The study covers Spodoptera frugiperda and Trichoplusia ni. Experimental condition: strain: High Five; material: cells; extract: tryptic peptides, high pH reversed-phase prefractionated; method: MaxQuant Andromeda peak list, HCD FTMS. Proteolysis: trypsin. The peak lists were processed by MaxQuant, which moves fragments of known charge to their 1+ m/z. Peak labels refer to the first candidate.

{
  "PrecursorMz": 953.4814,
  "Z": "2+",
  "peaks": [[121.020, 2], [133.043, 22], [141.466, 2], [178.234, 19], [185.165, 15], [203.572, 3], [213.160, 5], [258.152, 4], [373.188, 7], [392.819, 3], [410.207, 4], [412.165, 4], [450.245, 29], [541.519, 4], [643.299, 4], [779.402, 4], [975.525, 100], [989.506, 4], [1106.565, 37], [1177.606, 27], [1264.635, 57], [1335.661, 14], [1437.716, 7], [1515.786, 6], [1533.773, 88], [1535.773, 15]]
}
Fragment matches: immonium C(cam) (133.043), a2 (185.165), b2 (213.160), b3 (373.188), y4 (450.245), y7 (779.402), y9 (975.525), y10 (1106.565), y11 (1177.606), y12 (1264.635), y13 (1335.661), y15 (1533.773)
Rank 1: VIC[Carbamidomethyl]PTASAMPVTLN[Deamidated]AGFR (prob. 98%)
Modified residues: carbamidomethylation on C3 and deamidation on N14
Monoisotopic mass: 1904.9488 Da
Precursor mass error: -0.3 ppm
Share of listed intensity explained: 83%
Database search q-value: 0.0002
From protein: palmitoyl-protein hydrolase (LOC113495930, A0A7E5VR27)
Residues: 45-62
Order not shown by the fragments: V1-I2, P4-T5, P10-V11, T12-N14, A15-R18